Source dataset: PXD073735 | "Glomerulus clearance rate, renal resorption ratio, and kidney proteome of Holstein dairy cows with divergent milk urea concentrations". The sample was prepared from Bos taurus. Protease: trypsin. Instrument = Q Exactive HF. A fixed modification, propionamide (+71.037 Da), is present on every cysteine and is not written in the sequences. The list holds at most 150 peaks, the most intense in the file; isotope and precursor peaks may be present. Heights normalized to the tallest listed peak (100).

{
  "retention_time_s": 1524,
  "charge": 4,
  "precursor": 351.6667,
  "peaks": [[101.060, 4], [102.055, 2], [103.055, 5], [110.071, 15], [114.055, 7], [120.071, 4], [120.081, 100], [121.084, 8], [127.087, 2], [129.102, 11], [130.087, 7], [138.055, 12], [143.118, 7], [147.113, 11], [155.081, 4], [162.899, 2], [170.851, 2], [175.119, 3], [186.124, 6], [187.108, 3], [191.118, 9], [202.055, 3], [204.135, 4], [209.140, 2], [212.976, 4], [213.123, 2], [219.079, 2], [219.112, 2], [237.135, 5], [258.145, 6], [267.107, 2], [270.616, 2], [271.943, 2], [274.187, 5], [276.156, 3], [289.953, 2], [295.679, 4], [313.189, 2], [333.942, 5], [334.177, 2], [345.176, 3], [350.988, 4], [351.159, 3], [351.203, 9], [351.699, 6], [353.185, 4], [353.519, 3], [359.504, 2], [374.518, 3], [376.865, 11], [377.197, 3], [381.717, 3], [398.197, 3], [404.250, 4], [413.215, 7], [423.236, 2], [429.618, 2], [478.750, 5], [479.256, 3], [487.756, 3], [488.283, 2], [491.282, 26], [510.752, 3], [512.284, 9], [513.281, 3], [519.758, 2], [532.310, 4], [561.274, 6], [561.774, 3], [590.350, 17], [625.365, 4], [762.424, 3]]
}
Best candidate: FAM(ox)EM(ox)HIVHEK [99%]
Molecular formula: C61H94N16O18S2
Theoretical neutral mass: 1402.6373 Da
Explained intensity: 49%
Cleavages seen: 8 of 10
From protein: Carbonic anhydrase 4 (CA4, Q95323)
Annotation: 102.06 E immonium, 110.07 H immonium, 120.08 F immonium, 121.08 F immonium iso1, 129.10 y1-18, 130.09 y1-17, 147.11 y1, 191.12 a2, 209.14 internal VH-28, 219.08 internal AM(ox), 219.11 b2, 237.14 internal VH, 258.15 y2-18, 267.11 internal HE, 276.16 y2, 313.19 y5^2+, 381.72 y6^2+, 413.22 y3, 487.76 y8-64^2+, 510.75 y8-18^2+, 512.28 y4, 519.76 y8^2+, 625.37 y5, 762.42 y6